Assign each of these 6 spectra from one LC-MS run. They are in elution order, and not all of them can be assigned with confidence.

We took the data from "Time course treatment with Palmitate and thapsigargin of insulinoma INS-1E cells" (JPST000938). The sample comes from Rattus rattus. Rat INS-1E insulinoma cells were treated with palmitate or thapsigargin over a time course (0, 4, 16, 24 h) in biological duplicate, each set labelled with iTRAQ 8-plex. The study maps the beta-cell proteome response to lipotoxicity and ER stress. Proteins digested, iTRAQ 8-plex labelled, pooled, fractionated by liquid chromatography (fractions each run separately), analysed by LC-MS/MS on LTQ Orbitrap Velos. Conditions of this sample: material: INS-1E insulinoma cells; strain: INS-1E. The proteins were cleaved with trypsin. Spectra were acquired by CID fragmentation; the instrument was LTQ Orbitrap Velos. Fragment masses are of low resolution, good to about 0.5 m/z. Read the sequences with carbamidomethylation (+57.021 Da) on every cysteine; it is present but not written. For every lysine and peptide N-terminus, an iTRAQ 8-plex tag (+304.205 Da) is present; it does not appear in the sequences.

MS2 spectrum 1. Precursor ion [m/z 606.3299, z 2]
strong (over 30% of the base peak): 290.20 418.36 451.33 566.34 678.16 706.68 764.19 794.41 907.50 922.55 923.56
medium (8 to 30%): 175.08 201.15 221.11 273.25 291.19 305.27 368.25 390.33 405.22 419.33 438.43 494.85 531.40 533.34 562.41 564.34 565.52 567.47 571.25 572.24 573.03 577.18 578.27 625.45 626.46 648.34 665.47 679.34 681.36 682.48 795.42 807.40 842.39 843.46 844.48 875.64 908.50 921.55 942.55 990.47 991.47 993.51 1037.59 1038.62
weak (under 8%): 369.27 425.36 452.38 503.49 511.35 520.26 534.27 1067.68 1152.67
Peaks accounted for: none
Suggested sequence: unidentified
Measured neutral mass: 1210.645 Da

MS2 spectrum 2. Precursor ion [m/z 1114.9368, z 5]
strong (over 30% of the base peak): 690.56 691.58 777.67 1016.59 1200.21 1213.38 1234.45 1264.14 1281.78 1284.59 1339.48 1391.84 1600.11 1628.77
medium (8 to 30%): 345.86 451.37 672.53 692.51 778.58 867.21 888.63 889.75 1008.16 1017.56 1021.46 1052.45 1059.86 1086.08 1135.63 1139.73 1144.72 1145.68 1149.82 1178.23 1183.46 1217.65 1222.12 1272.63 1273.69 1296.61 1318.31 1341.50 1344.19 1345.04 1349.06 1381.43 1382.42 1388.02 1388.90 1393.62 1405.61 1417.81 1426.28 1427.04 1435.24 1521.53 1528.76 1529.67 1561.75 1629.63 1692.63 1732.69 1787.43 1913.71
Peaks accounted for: none
Suggested sequence: unknown
Measured neutral mass: 5569.648 Da

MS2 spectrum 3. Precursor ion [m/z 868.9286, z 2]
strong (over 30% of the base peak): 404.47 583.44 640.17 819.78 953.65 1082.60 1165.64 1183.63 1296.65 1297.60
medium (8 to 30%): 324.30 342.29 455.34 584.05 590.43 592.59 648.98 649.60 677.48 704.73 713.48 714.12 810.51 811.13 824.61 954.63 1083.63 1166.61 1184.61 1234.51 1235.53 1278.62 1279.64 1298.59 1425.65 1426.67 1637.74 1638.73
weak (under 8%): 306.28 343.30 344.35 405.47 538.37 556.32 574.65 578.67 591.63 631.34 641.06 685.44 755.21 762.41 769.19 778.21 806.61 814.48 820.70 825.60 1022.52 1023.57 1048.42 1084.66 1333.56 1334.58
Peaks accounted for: none
Suggested sequence: not identified
Measured neutral mass: 1735.843 Da

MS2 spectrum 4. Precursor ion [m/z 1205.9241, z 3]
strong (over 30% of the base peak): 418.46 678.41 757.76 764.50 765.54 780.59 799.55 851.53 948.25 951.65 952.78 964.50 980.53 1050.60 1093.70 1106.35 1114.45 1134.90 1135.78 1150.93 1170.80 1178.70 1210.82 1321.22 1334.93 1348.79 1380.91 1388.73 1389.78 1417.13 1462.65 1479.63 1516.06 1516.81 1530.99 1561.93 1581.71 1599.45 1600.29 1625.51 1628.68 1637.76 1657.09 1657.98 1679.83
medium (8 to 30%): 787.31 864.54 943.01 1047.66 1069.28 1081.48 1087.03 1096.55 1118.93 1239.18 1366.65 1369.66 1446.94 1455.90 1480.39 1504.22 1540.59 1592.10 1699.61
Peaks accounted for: none
Suggested sequence: unassigned
Measured neutral mass: 3614.750 Da

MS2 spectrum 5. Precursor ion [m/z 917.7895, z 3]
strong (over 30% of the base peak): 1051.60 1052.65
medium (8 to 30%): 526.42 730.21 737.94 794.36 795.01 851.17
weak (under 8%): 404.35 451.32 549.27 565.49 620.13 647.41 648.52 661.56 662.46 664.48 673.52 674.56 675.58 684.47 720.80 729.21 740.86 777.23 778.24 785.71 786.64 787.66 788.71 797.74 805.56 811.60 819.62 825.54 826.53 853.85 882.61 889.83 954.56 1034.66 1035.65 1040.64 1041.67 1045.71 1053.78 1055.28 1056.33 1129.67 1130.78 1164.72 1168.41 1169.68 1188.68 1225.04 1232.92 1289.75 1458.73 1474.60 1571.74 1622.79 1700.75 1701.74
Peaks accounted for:
m/z 647.41: y5+
m/z 549.27: b2+ +ML
m/z 825.54: b4+ +YL
m/z 954.56: b5+ +E
m/z 737.94: b9++
m/z 1051.60: b6-H2O+
m/z 526.42: b6-H2O++
m/z 684.47: a3+
m/z 648.52: y5+ iso1
m/z 826.53: b4+ iso1
m/z 1052.65: b6-H2O+ iso1
Suggested sequence: MLYLEDYLEM(ox)IEQLPM(ox)DLR (prob. 60%)
Measured neutral mass: 2750.347 Da

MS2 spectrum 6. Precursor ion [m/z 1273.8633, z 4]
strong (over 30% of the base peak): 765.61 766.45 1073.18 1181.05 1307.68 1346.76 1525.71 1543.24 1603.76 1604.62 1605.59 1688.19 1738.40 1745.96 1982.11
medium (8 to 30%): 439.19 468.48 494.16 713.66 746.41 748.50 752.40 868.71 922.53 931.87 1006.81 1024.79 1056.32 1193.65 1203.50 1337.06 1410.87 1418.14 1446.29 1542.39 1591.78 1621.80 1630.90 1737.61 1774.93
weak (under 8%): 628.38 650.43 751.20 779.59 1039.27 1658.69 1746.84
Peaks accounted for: none
Suggested sequence: unidentified
Measured neutral mass: 5091.424 Da